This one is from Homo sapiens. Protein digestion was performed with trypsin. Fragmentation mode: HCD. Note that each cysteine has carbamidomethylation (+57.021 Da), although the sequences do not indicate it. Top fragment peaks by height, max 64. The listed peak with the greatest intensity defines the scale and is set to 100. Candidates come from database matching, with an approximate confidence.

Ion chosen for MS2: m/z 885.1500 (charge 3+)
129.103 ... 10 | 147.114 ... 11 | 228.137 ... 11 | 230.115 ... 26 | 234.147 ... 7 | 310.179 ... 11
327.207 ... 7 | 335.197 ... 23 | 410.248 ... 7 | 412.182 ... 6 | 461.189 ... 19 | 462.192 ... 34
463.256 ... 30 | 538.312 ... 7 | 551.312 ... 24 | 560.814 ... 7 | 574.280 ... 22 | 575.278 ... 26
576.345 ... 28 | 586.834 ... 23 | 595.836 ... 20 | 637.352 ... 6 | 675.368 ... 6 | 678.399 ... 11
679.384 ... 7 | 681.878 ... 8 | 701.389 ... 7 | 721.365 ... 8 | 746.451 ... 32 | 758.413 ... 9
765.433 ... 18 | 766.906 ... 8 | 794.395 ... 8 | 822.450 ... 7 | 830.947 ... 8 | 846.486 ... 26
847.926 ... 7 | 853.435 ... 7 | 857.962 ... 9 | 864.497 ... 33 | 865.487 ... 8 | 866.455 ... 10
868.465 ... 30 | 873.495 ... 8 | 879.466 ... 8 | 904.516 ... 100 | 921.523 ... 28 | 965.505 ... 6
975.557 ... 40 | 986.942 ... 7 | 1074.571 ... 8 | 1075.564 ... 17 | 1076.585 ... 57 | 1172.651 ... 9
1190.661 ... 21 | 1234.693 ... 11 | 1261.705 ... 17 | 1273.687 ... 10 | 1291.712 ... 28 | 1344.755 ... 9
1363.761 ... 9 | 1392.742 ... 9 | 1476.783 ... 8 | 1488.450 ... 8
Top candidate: AGVVTLHSVGPTAATGGTTAGTGLLQTSK
Match probability: 0.99
Mods: none | Molecular formula: C113H193N33O40 | Theoretical neutral mass: 2652.4083 Da | Mass error: +7.5 ppm | Explained intensity: 66% | Neutral mass: 2652.428 Da
Peaks accounted for:
* 147.114 = y1 +K
* 234.147 = y2 +S
* 335.197 = y3 +T
* 463.256 = y4 +Q
* 576.345 = y5 +L
* 746.451 = y7 +GL
* 904.516 = y9 +GT
* 975.557 = y10 +A
* 1234.693 = y13 +GTT
* 1392.742 = y15 +TG
* 1291.712 = y28²⁺
* 228.137 = b3 +AGV
* 327.207 = b4 +V
* 678.399 = b7 +TLH
* 765.433 = b8 +S
* 864.497 = b9 +V
* 921.523 = b10 +G
* 1190.661 = b13 +PTA
* 595.836 = b13²⁺
* 1261.705 = b14 +A
* 681.878 = b15²⁺ +T
* 1476.783 = b17 +GG
* 129.103 = y1-H2O
* 1273.687 = y14-H2O
* 637.352 = y14-H2O²⁺
* 857.962 = y19-H2O²⁺
* 410.248 = b5-H2O
* 846.486 = b9-H2O
* 551.312 = b12-H2O²⁺
* 1172.651 = b13-H2O
* 586.834 = b13-H2O²⁺
* 1344.755 = b15-H2O
* 701.389 = b16-H2O²⁺
* 830.947 = b19-H2O²⁺
* 866.455 = b20-H2O²⁺
* 879.466 = precursor-NH3³⁺
* 230.115 = int. QT